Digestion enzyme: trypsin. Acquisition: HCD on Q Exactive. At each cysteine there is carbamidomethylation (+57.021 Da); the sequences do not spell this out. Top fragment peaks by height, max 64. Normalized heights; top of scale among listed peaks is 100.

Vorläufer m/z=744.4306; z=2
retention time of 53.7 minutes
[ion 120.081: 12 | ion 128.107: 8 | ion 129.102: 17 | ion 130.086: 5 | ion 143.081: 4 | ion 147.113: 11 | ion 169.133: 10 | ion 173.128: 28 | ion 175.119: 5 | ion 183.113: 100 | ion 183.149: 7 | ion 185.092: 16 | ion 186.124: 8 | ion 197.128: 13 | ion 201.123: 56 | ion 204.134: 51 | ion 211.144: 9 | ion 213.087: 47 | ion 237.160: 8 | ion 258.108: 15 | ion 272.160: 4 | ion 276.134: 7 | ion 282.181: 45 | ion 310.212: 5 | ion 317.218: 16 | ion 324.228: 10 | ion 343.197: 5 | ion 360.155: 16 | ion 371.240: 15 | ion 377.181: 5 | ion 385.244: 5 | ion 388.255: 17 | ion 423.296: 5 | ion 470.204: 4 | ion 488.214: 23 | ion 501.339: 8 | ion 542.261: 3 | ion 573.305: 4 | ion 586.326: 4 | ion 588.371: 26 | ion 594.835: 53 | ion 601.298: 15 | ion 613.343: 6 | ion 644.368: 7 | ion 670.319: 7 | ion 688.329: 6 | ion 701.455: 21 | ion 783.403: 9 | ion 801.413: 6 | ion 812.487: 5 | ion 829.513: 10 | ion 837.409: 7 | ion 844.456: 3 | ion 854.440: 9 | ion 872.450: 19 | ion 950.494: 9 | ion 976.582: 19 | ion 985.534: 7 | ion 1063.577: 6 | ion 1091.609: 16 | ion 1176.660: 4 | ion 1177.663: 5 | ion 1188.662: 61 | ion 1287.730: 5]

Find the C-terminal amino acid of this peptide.
Lysine, K.

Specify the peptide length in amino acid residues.
The peptide is 14 residues long.

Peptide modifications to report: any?
No reportable modification.

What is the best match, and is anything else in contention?
VTVPDFQLSLAIGK
Probability: 0.99

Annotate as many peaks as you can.
y1 (147.113), y2 (204.134), y3 (317.218), y4 (388.255), y5 (501.339), y6 (588.371), y7 (701.455), y8 (829.513), y9 (976.582), y10 (1091.609), y11 (1188.662), y11(2+) (594.835), y12 (1287.730), y12(2+) (644.368), b2 (201.123), y1-18 (129.102), y1-17 (130.086), y2-18 (186.124), y8-17 (812.487), y11-17(2+) (586.326), b2-18 (183.113), b3-18 (282.181), a2 (173.128), internal VP-28 (169.133), internal PD-28 (185.092), internal VP (197.128), internal PD (213.087), internal SLA (272.160), internal FQ (276.134), internal PDF (360.155), internal LSLA (385.244), internal PDFQ (488.214), internal PDFQL (601.298), internal PDFQLS (688.329), imm. F (120.081)